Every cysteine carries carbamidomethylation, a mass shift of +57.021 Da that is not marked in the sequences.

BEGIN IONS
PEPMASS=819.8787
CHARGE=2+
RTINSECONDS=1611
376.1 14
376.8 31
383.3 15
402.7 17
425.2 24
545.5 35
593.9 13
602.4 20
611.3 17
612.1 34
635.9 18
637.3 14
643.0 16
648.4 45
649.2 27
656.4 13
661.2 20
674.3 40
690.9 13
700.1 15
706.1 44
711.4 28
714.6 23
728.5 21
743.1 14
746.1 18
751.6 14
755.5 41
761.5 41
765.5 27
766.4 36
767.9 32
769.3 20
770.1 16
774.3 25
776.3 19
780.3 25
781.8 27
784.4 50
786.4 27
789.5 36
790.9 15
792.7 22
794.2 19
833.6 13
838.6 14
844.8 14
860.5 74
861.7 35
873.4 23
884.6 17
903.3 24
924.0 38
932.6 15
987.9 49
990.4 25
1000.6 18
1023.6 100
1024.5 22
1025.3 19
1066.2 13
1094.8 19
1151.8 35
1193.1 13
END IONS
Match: EVDGSKYWEQNQR (prob. 99%)
Modifications: none
Precursor error: -0.3 ppm
Explained intensity: 34%
Bonds covered: 9 of 12
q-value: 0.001
Neutral mass: 1637.743 Da
Residues the ladder does not order: G4-S5, N11-R13
Fragment ions:
383.3: b4-H2O
545.5: y4
612.1: b10++
648.4: y10++
656.4: y5-H2O
674.3: y5
706.1: y11++
755.5: y12++
761.5: b7-H2O
860.5: y6
1023.6: y7
1024.5: y7 13C
1094.8: b9
1151.8: y8

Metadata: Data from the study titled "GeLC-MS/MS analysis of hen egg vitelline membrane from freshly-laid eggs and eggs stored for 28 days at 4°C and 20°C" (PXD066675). The sample derives from Gallus gallus. Recorded for this sample: strain: Lohmann Tradition laying hens; material: egg vitelline membrane; time: 0 days (freshly laid); treatment: none (freshly laid). Peptides were produced with trypsin as the protease. The peptides were measured on LTQ Orbitrap Velos. The fragment scans are low resolution (about ±0.5 m/z).